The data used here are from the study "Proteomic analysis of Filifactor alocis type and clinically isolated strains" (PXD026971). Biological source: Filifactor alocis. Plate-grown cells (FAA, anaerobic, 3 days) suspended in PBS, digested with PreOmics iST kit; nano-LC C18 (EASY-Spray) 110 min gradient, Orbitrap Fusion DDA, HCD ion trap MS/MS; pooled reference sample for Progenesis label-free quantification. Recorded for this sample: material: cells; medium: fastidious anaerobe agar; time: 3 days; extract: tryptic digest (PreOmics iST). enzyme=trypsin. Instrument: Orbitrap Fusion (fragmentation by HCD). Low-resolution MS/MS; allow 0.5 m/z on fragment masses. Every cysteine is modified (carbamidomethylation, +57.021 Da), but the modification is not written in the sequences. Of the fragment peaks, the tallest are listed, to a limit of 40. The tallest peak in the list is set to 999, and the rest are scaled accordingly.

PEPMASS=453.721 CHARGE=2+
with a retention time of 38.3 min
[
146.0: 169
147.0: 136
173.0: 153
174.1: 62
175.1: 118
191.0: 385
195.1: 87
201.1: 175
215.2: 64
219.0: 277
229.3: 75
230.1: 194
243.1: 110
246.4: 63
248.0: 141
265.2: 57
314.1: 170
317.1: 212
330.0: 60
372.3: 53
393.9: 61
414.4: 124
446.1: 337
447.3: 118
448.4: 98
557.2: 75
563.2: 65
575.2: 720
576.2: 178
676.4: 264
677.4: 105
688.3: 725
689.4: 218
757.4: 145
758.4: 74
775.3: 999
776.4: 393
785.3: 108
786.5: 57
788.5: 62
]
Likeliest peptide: MSLEEAAR [99%]
PTMs: none; Chemical formula: C36H63N11O14S; Calculated mass: 905.4277 Da; Matched intensity: 69%; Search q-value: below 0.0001; Source protein: tRNA(Ile)-lysidine synthase (tilS, D6GSH2); Protein positions: 99-106; Organism: Filifactor alocis; Order not fixed by the main ion series: none
Fragment annotation: y1 (175.1), a2 (191.0), b2-H2O (201.1), b2 (219.0), b3-H2O (314.1), y3 (317.1), y4 (446.1), y4 M+1 (447.3), y5-H2O (557.2), y5 (575.2), y5 M+1 (576.2), y6 (688.3), y6 M+1 (689.4), y7-H2O (757.4), y7-H2O M+1 (758.4), y7 (775.3), y7 M+1 (776.4)